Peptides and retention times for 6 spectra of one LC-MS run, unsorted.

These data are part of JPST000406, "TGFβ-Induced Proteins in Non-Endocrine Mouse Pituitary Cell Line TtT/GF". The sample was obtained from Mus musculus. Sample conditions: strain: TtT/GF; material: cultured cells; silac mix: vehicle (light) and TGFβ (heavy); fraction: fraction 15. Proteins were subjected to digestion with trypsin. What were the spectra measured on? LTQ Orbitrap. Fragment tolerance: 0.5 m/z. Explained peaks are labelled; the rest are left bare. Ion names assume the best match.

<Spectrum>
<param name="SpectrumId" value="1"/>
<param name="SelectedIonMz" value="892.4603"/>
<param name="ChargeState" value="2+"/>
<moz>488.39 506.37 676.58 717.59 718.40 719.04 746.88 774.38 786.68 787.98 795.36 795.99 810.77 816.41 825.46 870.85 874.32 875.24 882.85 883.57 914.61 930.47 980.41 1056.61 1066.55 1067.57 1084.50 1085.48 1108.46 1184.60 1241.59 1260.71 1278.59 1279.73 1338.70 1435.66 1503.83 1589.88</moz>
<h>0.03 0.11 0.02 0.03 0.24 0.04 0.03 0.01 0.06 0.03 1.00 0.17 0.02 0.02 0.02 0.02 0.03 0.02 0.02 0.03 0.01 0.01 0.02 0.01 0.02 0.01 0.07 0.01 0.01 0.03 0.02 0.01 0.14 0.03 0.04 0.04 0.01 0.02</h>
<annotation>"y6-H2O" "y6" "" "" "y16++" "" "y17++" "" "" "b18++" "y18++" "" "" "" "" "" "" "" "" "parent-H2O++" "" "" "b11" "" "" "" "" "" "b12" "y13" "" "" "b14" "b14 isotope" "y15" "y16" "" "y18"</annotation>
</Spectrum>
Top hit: GHPGPPGPPGEQGLPGAAGK[Label:13C(6)] (99%)
Retention time: 35.4 min

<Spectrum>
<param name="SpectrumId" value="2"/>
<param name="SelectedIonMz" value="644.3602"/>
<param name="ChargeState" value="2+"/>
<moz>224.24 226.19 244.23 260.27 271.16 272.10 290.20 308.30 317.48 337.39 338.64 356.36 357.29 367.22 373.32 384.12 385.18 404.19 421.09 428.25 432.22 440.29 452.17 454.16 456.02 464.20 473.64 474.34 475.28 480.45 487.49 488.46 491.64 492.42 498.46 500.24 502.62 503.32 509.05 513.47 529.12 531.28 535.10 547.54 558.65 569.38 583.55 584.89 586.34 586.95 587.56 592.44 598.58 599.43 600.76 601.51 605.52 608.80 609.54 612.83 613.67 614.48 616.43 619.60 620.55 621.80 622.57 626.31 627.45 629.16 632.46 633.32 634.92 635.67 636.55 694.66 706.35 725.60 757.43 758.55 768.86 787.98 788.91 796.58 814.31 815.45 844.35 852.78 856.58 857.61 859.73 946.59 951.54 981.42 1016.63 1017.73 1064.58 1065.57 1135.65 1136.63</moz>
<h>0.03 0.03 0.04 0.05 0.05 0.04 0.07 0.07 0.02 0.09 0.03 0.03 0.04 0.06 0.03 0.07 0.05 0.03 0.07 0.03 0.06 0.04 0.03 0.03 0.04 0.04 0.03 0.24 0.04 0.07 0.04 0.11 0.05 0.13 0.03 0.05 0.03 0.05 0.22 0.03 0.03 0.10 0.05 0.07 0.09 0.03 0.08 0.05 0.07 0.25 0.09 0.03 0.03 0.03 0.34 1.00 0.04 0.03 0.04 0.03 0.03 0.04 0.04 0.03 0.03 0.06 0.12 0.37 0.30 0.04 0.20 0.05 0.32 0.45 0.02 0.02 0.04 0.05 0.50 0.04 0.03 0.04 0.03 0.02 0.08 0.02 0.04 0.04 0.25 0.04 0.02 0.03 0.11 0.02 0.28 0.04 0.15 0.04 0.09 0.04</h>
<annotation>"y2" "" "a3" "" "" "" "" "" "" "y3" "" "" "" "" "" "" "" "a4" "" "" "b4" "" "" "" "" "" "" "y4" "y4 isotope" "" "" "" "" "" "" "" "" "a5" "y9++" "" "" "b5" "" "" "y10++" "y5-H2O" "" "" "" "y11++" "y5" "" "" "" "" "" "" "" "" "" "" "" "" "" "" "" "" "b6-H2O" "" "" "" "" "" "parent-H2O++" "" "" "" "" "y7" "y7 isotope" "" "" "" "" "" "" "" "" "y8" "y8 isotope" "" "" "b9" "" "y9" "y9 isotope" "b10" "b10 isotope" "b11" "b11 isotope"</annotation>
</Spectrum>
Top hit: DGVC[Carbamidomethyl]VLGLHLAK[Label:13C(6)] (99%)
Retention time: 66.0 min

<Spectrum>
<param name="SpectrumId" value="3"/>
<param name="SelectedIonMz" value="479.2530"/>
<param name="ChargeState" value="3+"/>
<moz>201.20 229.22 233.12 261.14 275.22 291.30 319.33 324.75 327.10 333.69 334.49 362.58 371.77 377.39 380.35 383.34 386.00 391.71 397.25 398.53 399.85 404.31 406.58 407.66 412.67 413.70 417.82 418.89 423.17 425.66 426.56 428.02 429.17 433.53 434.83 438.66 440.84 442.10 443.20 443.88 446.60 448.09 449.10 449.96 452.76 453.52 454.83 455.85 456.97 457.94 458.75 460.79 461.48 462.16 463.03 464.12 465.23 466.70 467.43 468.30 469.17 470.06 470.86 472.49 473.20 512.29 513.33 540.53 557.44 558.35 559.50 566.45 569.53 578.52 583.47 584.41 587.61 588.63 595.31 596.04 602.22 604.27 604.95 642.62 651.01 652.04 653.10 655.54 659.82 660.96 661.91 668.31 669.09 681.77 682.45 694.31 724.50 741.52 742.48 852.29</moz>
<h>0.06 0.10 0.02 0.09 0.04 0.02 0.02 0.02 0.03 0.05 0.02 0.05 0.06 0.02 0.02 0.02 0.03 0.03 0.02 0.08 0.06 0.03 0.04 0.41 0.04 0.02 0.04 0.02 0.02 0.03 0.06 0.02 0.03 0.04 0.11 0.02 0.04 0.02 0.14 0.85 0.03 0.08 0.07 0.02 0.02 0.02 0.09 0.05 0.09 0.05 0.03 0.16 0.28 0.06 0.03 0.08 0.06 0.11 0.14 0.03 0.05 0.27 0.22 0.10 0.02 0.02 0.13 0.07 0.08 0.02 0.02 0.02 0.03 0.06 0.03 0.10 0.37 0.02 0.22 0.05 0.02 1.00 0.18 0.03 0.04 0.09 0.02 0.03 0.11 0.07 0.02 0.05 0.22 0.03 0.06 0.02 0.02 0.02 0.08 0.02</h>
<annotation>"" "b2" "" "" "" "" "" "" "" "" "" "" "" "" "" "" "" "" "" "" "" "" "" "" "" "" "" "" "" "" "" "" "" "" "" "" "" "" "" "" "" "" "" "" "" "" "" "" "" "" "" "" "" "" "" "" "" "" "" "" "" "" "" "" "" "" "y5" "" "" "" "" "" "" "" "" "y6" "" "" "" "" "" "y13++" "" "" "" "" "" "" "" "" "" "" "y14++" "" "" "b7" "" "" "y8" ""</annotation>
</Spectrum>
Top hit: VEGAHSLSAASVSSK[Label:13C(6)] (99%)
Retention time: 26.9 min

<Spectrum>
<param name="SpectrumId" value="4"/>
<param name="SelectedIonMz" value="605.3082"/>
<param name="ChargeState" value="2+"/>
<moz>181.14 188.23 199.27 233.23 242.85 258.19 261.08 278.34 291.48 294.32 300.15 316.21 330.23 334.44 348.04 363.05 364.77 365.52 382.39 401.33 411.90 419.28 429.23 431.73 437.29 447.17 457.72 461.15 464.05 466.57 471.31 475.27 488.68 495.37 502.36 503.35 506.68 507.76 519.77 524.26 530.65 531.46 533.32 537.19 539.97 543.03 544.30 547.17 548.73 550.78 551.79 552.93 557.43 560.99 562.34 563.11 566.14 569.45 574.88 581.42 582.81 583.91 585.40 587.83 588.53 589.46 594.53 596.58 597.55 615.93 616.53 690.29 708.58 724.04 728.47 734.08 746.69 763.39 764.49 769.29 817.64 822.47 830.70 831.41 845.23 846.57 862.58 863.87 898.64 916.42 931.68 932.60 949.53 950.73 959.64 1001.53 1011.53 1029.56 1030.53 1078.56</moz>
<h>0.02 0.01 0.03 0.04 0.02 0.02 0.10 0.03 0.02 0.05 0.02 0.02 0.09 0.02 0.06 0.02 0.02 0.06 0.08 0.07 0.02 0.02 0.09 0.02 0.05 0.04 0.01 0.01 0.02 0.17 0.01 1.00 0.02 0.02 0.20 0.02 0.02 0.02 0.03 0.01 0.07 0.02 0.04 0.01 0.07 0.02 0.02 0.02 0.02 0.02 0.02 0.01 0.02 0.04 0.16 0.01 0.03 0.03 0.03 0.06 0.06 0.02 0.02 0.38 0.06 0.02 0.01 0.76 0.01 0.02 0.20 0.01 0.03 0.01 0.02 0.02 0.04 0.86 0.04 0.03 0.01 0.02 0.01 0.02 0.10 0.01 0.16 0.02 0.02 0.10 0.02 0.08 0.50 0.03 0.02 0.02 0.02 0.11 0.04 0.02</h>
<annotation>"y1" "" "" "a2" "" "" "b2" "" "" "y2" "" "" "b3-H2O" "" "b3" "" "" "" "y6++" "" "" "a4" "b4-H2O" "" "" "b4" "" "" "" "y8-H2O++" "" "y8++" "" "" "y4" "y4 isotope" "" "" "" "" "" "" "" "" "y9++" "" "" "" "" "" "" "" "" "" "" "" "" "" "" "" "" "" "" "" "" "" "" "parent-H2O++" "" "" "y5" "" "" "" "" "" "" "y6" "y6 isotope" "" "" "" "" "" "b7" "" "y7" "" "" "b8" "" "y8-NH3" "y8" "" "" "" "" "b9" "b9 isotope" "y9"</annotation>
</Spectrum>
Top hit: MESVFNHAIR[Label:13C(6)] (99%)
Retention time: 40.0 min

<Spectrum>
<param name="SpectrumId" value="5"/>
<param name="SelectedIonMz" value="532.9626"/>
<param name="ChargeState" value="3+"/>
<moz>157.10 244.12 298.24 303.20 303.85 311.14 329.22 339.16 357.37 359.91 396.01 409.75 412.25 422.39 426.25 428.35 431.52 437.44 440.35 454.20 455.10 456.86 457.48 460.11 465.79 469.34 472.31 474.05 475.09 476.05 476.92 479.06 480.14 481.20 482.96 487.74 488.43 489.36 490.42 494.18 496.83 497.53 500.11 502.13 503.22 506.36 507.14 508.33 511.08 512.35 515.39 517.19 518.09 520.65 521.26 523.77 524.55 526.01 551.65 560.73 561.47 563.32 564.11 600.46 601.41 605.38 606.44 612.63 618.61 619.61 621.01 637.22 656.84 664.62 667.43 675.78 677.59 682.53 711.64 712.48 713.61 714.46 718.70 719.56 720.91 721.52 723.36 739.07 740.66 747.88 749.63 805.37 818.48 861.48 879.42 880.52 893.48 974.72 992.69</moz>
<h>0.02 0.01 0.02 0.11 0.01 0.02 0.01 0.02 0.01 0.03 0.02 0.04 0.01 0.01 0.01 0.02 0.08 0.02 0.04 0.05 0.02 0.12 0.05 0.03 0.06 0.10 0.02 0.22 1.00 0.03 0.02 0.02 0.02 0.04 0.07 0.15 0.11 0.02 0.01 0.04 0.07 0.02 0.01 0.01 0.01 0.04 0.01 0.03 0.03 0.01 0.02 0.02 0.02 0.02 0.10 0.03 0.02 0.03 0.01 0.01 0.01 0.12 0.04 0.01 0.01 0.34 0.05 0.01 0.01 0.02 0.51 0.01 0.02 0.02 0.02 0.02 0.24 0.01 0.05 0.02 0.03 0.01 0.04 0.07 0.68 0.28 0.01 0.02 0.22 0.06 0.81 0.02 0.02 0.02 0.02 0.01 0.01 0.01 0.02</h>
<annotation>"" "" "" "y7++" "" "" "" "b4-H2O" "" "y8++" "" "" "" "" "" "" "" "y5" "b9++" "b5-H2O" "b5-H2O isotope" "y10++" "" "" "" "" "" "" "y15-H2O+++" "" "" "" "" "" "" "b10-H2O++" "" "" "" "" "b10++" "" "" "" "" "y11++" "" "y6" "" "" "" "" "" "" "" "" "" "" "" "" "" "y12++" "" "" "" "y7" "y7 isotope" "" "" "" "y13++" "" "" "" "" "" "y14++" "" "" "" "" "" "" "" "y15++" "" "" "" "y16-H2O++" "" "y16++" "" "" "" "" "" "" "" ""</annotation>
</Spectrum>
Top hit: VGSLDNVGHLPAGGAVK[Label:13C(6)] (99%)
Retention time: 44.1 min

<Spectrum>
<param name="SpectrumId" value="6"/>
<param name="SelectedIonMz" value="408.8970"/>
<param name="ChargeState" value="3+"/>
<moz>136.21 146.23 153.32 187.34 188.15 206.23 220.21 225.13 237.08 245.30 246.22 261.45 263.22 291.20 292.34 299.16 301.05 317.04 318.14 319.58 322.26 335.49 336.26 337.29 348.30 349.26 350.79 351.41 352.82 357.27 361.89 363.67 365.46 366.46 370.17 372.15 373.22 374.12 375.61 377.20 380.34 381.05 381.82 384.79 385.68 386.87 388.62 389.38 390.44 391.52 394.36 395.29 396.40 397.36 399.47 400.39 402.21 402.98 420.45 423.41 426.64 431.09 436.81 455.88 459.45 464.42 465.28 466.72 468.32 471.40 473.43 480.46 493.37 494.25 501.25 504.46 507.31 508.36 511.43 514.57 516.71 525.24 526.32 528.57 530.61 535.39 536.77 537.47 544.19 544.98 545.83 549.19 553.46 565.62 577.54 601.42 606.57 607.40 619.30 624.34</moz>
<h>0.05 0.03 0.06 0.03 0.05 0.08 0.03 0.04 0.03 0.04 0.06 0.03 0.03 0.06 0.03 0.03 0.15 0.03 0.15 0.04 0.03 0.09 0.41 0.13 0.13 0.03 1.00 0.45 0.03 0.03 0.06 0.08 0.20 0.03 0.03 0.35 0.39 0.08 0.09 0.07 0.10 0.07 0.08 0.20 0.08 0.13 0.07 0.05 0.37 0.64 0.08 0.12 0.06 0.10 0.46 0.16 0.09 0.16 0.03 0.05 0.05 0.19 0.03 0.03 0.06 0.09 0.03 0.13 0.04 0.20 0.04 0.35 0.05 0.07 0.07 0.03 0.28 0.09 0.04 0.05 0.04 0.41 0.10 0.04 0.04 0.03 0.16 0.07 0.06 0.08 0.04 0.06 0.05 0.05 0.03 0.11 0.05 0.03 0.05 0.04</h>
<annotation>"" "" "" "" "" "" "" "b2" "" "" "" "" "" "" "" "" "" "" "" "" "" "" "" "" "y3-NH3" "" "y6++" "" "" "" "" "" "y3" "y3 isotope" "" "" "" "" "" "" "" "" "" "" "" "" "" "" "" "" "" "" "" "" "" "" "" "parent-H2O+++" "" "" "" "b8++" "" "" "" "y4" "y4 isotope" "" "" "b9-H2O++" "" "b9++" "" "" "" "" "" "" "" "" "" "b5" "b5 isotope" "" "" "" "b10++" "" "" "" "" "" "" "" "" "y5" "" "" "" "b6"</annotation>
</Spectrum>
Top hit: HSGQDVHVVLK[Label:13C(6)] (95%)
Retention time: 21.9 min